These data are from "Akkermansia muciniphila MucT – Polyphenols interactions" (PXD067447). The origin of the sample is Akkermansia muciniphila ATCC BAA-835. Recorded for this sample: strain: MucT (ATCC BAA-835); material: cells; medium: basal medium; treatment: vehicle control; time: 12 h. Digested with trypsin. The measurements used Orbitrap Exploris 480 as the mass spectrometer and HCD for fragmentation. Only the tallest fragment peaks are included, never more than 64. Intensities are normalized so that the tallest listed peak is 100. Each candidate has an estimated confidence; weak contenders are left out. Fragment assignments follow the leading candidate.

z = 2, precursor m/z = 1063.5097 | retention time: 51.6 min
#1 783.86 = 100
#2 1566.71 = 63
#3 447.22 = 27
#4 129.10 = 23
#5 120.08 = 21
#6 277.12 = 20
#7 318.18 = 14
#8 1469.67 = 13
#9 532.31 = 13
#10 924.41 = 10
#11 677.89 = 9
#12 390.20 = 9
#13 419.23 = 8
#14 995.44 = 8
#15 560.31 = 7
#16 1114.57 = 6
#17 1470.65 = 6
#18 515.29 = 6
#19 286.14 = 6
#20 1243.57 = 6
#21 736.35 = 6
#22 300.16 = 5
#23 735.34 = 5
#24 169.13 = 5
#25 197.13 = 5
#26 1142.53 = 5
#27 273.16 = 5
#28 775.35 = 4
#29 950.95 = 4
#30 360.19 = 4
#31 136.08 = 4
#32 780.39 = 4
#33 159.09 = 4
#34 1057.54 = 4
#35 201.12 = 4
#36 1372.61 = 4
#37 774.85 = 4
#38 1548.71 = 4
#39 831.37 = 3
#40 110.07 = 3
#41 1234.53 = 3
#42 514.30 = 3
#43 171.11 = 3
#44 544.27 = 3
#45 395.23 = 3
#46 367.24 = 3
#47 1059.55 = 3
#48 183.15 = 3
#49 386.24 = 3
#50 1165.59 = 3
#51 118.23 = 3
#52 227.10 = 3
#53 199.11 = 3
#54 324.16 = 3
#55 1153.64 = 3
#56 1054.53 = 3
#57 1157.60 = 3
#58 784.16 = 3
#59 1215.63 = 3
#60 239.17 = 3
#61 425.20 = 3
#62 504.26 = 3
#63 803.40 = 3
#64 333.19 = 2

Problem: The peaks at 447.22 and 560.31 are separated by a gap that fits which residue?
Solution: The separation is 113.09, consistent with leucine or isoleucine (L/I) at residue mass 113.08.

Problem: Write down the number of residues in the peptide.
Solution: 19 residues.

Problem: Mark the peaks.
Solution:
m/z 120.08: F immonium
m/z 129.10: y1-H2O+
m/z 159.09: W immonium
m/z 171.11: b2+
m/z 199.11: PE-CO internal
m/z 227.10: PE internal
m/z 277.12: FE internal
m/z 318.18: b3+
m/z 324.16: PPE internal
m/z 333.19: y2+
m/z 390.20: LFE internal
m/z 419.23: a4+
m/z 425.20: PPET internal
m/z 447.22: b4+
m/z 504.26: y4+
m/z 532.31: a5+
m/z 560.31: b5+
m/z 735.34: y13++
m/z 736.35: y6+
m/z 774.85: y14-H2O++
m/z 775.35: y14-NH3++
m/z 783.86: y14++
m/z 924.41: y8+
m/z 995.44: y9+
m/z 1142.53: y10+
m/z 1243.57: y11+
m/z 1372.61: y12+
m/z 1469.67: y13+
m/z 1548.71: y14-H2O+
m/z 1566.71: y14+

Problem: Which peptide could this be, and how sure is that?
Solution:
#1 GLFELPPETFAGMTMGNWK (99%)

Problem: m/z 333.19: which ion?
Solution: m/z 333.19 is due to y2+, that is, the last 2 residues (WK), charge 1+.

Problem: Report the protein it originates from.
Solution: Alpha/beta hydrolase (Amuc_0194, B2UM89), residues 350 to 368.

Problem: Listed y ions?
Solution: y2, y4, y6, y8, y9, y10, y11, y12, y13 and y14.